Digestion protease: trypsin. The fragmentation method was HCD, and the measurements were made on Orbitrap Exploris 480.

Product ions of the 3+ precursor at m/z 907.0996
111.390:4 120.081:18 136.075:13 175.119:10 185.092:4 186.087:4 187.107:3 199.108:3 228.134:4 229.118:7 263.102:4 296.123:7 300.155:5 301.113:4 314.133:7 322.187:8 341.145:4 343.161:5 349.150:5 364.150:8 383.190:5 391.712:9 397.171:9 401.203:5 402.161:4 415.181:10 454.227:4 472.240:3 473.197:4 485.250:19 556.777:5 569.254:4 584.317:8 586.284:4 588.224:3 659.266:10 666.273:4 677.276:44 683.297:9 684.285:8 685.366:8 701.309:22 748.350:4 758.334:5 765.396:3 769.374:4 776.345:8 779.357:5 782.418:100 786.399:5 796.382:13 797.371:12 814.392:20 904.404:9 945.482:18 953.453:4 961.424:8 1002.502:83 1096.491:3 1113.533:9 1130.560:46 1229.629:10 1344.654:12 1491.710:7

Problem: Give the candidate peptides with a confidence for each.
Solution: {"LDATANDIPSETFDVQGYPTVYFR": 0.99}

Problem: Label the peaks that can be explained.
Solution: 175.119 -> y1, 322.187 -> y2, 485.250 -> y3, 584.317 -> y4, 685.366 -> y5, 782.418 -> y6, 391.712 -> y6^2, 945.482 -> y7, 1002.502 -> y8, 1130.560 -> y9, 1229.629 -> y10, 1344.654 -> y11, 953.453 -> y16^2, 229.118 -> b2, 300.155 -> b3, 401.203 -> b4, 472.240 -> b5, 586.284 -> b6, 701.309 -> b7, 814.392 -> b8, 765.396 -> y6-NH3, 1113.533 -> y9-NH3, 556.777 -> y9-H2O^2, 383.190 -> b4-H2O, 454.227 -> b5-H2O, 569.254 -> b6-NH3, 683.297 -> b7-H2O, 684.285 -> b7-NH3, 796.382 -> b8-H2O, 797.371 -> b8-NH3, 786.399 -> a8, 185.092 -> internal PS, 186.087 -> internal AN, 199.108 -> internal PT, 228.134 -> internal VQ, 263.102 -> internal FD, 296.123 -> internal PSE-H2O, 301.113 -> internal AND, 314.133 -> internal PSE, 343.161 -> internal NDI, 349.150 -> internal QGY, 364.150 -> internal TFD, 402.161 -> internal TAND, 415.181 -> internal PSET, 677.276 -> internal PSETFD, 120.081 -> F immonium, 136.075 -> Y immonium

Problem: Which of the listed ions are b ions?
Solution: b2, b3, b4, b5, b6, b7 and b8.

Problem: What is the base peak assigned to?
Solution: Ion y6 is the peak at m/z 782.418: the last 6 residues (PTVYFR), charge 1+.

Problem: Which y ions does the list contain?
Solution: y1, y2, y3, y4, y5, y6, y7, y8, y9, y10, y11 and y16.